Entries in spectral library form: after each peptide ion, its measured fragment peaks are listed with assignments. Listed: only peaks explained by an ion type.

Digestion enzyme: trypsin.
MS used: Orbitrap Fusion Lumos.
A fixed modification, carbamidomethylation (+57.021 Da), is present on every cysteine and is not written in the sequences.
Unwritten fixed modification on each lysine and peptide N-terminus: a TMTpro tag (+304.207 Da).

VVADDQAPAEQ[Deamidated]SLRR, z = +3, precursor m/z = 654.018
<peaks>
175.119;61% "y1"
231.060;14% "internal-DD"
244.092;14% "internal-DQ"
266.171;18% "y4++"
298.140;10% "internal-PAE"
302.098;23% "internal-ADD"
305.214;15% "intact tag"
330.692;25% "y5++"
331.218;7% "y2"
359.119;7% "internal-DDQ"
376.287;16% "a1"
401.166;11% "internal-VADD"
404.282;84% "b1"
427.181;8% "internal-PAEQ[Deamidated]"
470.746;21% "y8-NH3++"
479.258;100% "y8++"
503.350;99% "b2"
514.777;21% "y9++"
569.802;23% "y10-H2O++"
570.295;52% "y10-NH3++"
570.795;54% "y10-NH3++ M+1"
574.388;63% "b3"
578.806;92% "y10++"
636.318;69% "y11++"
636.820;88% "y11++ M+1"
643.353;14% "y5-NH3"
648.347;13% "precursor-NH3+++"
660.376;16% "y5"
689.414;71% "b4"
729.349;8% "y13++"
772.394;23% "y6-NH3"
778.884;18% "y14++"
779.384;29% "y14++ M+1"
789.421;6% "y6"
804.441;91% "b5"
843.434;21% "y7-NH3"
893.459;18% "b14++"
893.955;24% "b14++ M+1"
894.455;45% "b14++ M+2"
932.496;32% "b6"
940.484;76% "y8-NH3"
957.510;56% "y8"
1003.536;27% "b7"
1011.517;14% "y9-NH3"
1028.542;11% "y9"
1139.585;11% "y10-NH3"
1156.599;16% "y10"
1254.598;5% "y11-NH3"
1255.591;7% "y11-NH3 M+1"
1271.635;6% "y11"
1440.664;6% "y13-NH3"
1539.734;9% "y14-NH3"
1556.754;6% "y14"
</peaks>
Match confidence: 0.98